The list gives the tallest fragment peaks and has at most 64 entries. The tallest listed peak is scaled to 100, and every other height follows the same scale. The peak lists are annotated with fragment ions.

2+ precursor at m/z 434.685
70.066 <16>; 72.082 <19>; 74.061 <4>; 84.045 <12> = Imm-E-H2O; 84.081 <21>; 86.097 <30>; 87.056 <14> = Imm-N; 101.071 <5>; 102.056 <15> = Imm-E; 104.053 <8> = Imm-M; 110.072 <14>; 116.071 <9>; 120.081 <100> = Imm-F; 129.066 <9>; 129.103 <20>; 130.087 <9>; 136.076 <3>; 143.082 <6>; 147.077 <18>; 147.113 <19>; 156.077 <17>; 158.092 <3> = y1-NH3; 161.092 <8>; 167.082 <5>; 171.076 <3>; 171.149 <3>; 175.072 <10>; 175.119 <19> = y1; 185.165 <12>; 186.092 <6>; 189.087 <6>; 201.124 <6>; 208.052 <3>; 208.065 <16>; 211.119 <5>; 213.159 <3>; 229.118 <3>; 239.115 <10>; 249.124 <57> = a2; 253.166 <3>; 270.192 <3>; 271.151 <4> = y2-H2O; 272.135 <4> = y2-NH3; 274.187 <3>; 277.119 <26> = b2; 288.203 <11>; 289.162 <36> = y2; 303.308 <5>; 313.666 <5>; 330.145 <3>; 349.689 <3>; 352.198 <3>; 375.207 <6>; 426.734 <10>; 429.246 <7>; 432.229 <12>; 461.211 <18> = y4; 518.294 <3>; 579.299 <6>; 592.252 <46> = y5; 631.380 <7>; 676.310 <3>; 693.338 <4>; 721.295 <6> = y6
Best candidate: FEMGDNR
Confidence: very strong
Elemental formula: C35H53N11O13S
Cleavages seen: 5 of 6
From protein: Cyclin-dependent kinase 11B (Cdk11b, P24788)
Taxon: Mus musculus
Neutral mass: 867.355 Da

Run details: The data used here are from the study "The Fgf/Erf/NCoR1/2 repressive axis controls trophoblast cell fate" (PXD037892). The material is from Mus musculus. The study asks how Fgf/Erk signalling inhibition in mouse trophoblast stem cells turns the repressor Erf into a partner of the NCoR1/2 co-repressor complex to drive differentiation. Flag-tagged Erf or Tbl1x was pulled down from nuclear extracts of PD0325901-treated cells and interactors were identified by mass spectrometry. These two runs are Tbl1x-3xFlag pull-downs after PD treatment. Digest: trypsin. How were the ions fragmented? By HCD.